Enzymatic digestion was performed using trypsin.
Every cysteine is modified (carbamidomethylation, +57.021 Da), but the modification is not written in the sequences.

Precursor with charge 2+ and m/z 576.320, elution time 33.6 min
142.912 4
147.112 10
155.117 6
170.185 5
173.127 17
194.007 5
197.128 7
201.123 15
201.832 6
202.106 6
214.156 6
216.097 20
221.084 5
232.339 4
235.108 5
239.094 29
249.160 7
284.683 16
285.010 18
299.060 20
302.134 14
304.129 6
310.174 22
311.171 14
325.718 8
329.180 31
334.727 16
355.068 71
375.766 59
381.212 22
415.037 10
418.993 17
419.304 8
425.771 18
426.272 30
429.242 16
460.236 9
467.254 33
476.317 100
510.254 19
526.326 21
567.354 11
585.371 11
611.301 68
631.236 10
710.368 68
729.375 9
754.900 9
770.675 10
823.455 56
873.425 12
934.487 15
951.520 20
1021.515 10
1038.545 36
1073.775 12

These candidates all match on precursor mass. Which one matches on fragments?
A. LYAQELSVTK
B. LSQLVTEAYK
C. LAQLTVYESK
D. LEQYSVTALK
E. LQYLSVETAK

Final answer: B, LSQLVTEAYK. b and y ions with a match: 2 for A, 11 for B, 3 for C, 2 for D and 3 for E.

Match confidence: confident, 99%
Annotated peaks: y1 (147.112) | y2 (310.174) | y3 (381.212) | y4 (510.254) | y5 (611.301) | y6 (710.368) | y7 (823.455) | y8 (951.520) | y9 (1038.545) | b2 (201.123) | b3 (329.180) | y8-17 (934.487) | y8-18^2+ (467.254) | y9-17 (1021.515) | b3-18 (311.171) | a2 (173.127) | int(SQ) (216.097) | int(AY) (235.108) | int(TEA) (302.134)